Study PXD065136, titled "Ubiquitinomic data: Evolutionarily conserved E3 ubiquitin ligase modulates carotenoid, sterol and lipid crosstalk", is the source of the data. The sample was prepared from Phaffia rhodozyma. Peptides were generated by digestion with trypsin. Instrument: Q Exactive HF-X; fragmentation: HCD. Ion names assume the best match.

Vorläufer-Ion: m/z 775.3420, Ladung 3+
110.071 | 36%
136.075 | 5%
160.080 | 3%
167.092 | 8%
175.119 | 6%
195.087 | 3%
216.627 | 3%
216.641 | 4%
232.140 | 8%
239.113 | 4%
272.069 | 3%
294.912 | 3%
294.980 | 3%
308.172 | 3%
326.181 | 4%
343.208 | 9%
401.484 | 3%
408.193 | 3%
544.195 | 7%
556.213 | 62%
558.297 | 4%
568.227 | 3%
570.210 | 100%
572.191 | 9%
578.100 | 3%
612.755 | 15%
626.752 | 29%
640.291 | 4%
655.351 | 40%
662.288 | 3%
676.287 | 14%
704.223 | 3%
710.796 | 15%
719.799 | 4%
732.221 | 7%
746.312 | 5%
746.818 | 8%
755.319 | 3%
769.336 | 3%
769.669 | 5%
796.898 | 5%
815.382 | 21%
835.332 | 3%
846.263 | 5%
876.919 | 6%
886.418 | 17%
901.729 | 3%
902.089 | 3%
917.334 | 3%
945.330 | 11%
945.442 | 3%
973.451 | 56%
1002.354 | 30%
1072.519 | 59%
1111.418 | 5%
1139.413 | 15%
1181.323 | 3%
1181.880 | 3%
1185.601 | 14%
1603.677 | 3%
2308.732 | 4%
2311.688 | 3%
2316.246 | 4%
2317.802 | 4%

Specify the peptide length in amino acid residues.
The peptide is 21 residues long.

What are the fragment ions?
175.119 y1 +R | 343.208 y3 +PA | 558.297 y5 +SQ | 655.351 y6 +P | 815.382 y7 +C[Carbamidomethyl] | 408.193 y7^2+ | 886.418 y8 +A | 973.451 y9 +S | 1072.519 y10 +V | 1185.601 y11 +I | 796.898 y16^2+ | 876.919 y17^2+ +C[Carbamidomethyl] | 945.442 y18^2+ +H | 272.069 b2 +[Gln->pyro-Glu]-QC[Carbamidomethyl] | 572.191 b4 +YH | 732.221 b5 +C[Carbamidomethyl] | 846.263 b7 +GG | 945.330 b8 +V | 1002.354 b9 +G | 1139.413 b10 +H | 570.210 b10^2+ | 626.752 b11^2+ +I | 676.287 b12^2+ +V | 719.799 b13^2+ +S | 755.319 b14^2+ +A | 835.332 b15^2+ +C[Carbamidomethyl] | 326.181 y3-17 | 710.796 b13-18^2+ | 746.312 b14-18^2+ | 544.195 a4 | 704.223 a5 | 917.334 a8 | 1111.418 a10 | 769.336 prec-18^3+ | 769.669 prec-17^3+ | 167.092 internal GH-28 | 195.087 internal GH | 308.172 internal GHI | 110.071 immonium H | 136.075 immonium Y | 746.818 b14-18^2+ isotope

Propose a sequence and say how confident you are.
[Gln->pyro-Glu]-QC[Carbamidomethyl]YHC[Carbamidomethyl]GGVGHIVSAC[Carbamidomethyl]PSQPAR
Conf.: 0.99

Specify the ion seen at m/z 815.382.
Assignment for m/z 815.382: y7, i.e. the last 7 residues (CPSQPAR), charge 1+.

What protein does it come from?
E3 ubiquitin ligase interacting with arginine methyltransferase (A0A0F7SLA5), residues 52 to 72.